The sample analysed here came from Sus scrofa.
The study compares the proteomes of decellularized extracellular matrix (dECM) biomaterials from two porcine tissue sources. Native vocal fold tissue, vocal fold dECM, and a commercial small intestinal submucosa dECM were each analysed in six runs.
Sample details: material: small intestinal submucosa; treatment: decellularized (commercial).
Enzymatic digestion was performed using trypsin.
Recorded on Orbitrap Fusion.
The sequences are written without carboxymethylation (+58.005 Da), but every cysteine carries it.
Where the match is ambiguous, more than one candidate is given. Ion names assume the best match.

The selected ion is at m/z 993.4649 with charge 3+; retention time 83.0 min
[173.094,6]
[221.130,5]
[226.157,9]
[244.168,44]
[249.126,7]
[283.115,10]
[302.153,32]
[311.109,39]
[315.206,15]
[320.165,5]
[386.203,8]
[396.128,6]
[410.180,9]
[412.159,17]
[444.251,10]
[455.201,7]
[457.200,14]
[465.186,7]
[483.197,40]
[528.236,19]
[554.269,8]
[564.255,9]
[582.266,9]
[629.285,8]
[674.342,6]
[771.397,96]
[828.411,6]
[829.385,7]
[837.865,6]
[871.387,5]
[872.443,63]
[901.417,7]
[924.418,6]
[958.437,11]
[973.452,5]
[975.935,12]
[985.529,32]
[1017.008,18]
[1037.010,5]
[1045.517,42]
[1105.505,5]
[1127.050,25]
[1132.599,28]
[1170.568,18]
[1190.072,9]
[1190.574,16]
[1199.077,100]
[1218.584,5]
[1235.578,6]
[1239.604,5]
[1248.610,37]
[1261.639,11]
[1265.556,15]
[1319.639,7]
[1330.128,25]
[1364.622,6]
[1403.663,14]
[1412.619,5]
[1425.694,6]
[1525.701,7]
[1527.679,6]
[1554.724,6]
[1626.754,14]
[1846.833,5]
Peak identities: y2 (244.168); y3 (315.206); y4 (444.251); y6 (674.342); y7 (771.397); y7(2+) (386.203); y8 (872.443); y9 (985.529); y10 (1132.599); y11 (1261.639); y17(2+) (1017.008); y18(2+) (1045.517); y19(2+) (1127.050); y20(2+) (1170.568); y21(2+) (1199.077); y22(2+) (1248.610); y23(2+) (1330.128); y24(2+) (1403.663); b2 (173.094); b3 (320.165); b4 (483.197); b5 (582.266); y2-H2O (226.157); y18-NH3(2+) (1037.010); y21-H2O(2+) (1190.072); y21-NH3(2+) (1190.574); y22-H2O(2+) (1239.604); b3-H2O (302.153); b4-H2O (465.186); b5-H2O (564.255); a4 (455.201); a5 (554.269); internal TF-CO (221.130); internal TF (249.126); internal FM[Dioxidation]-CO (283.115); internal FM[Dioxidation] (311.109); internal FM[Dioxidation]V (410.180); internal TFM[Dioxidation] (412.159); internal PTEE (457.200); internal PTEEA (528.236)
First choice: ATFM[Dioxidation]VGSYGPRPEEYEFLTPTEEAPK - highly likely
Calculated mass: 2977.3692 Da | Backbone bonds with an ion: 17 of 25 | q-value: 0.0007 | Measured neutral mass: 2977.373 Da | Order not fixed by the main ion series: A1-T2, P10-Y15, T21-E22, P25-K26